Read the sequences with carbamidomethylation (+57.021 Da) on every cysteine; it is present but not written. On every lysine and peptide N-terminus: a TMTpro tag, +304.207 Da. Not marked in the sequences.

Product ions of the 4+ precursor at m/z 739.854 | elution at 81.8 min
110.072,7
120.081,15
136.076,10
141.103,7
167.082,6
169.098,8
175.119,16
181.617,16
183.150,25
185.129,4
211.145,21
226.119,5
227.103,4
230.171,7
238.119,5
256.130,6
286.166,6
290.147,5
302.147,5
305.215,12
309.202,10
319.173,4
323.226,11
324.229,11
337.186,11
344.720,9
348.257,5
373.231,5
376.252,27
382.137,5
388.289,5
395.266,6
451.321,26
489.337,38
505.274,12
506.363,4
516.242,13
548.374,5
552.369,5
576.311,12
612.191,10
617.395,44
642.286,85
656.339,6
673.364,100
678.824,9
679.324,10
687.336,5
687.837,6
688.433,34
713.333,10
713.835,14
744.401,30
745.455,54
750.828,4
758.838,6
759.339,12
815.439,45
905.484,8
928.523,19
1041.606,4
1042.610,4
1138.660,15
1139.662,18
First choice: AIQAGCS(+79.97)QDDDCLPLLAAPASVSGR (99%)
Chemical formula: C113[13C]7H200N33[15N]2O45PS2
Theoretical neutral mass: 2955.3792 Da
Bonds covered: 16 of 24
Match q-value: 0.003
From protein: Disks large-associated protein 3 (Dlgap3, Q6PFD5)
Location: 504-528
Species: Mus musculus
Precursor neutral mass: 2955.387 Da
Order taken from the database: S7-L13, S21-V22, S23-G24
Peak assignments:
175.119: y1
319.173: y3
505.274: y5
576.311: y6
673.364: y7
337.186: y7++
744.401: y8
815.439: y9
928.523: y10
1041.606: y11
1138.660: y12
376.252: b1
489.337: b2
617.395: b3
688.433: b4
745.455: b5
905.484: b6
302.147: y3-NH3
656.339: y7-NH3
348.257: a1
141.103: internal-AP-CO
169.098: internal-AP
183.150: internal-LP-CO
185.129: internal-LA
211.145: internal-LP
238.119: internal-PAS-H2O
256.130: internal-PAS
324.229: internal-LPL
395.266: internal-PLLA
305.215: intact tag
1042.610: y11 13C
1139.662: y12 13C

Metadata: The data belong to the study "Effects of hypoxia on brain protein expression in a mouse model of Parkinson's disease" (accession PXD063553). The sample derives from Mus musculus. The proteins were cleaved with trypsin. Ions fragmented via HCD.